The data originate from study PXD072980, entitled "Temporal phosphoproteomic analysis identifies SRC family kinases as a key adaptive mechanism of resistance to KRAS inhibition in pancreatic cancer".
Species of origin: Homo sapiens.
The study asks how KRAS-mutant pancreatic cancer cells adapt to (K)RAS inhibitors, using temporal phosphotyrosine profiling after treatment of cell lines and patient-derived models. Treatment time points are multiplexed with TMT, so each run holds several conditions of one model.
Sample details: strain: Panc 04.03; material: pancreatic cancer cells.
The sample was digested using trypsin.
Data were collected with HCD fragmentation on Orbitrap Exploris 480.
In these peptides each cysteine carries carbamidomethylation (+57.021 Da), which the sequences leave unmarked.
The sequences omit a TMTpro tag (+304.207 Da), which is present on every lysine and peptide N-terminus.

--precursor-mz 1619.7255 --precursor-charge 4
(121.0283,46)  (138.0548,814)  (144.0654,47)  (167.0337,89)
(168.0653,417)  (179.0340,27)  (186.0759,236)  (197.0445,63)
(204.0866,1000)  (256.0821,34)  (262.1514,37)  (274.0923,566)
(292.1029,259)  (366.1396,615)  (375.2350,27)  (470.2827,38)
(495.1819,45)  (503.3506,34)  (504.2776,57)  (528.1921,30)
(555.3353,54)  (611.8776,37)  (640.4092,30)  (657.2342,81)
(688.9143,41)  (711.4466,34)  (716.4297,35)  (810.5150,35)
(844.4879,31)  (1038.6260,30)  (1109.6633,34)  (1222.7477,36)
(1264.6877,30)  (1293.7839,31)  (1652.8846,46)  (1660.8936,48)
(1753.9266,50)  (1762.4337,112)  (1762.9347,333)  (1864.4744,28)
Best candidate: VVHAVEVALATFNAESNGSYLQLVEISR with an N-glycan of about 3155 Da, composition not settled - high
Observed mass: 6474.873 Da
Peak assignments:
(121.0283,46)(unknown)  (138.0548,814)(ox HexNAc fragment)  (144.0654,47)(ox HexNAc fragment)  (167.0337,89)(unknown)
(168.0653,417)(ox HexNAc-2H2O)  (179.0340,27)(unknown)  (186.0759,236)(ox HexNAc-H2O)  (197.0445,63)(unknown)
(204.0866,1000)(ox HexNAc)  (256.0821,34)(unknown)  (262.1514,37)(y2)  (274.0923,566)(ox NeuAc-H2O)
(292.1029,259)(ox NeuAc)  (366.1396,615)(ox HexHexNAc)  (375.2350,27)(y3)  (470.2827,38)(b6²⁺)
(495.1819,45)(unknown)  (503.3506,34)(b2)  (504.2776,57)(y4)  (528.1921,30)(ox Hex2HexNAc)
(555.3353,54)(b8²⁺)  (611.8776,37)(b9²⁺)  (640.4092,30)(b3)  (657.2342,81)(ox HexHexNAcNeuAc)
(688.9143,41)(b11-H2O²⁺)  (711.4466,34)(b4)  (716.4297,35)(y6)  (810.5150,35)(b5)
(844.4879,31)(y7)  (1038.6260,30)(b7)  (1109.6633,34)(b8)  (1222.7477,36)(b9)
(1264.6877,30)(y11)  (1293.7839,31)(b10)  (1652.8846,46)(unknown)  (1660.8936,48)(Y0²⁺)
(1753.9266,50)(unknown)  (1762.4337,112)(Y1²⁺)  (1762.9347,333)(Y1²⁺ 13C)  (1864.4744,28)(unknown)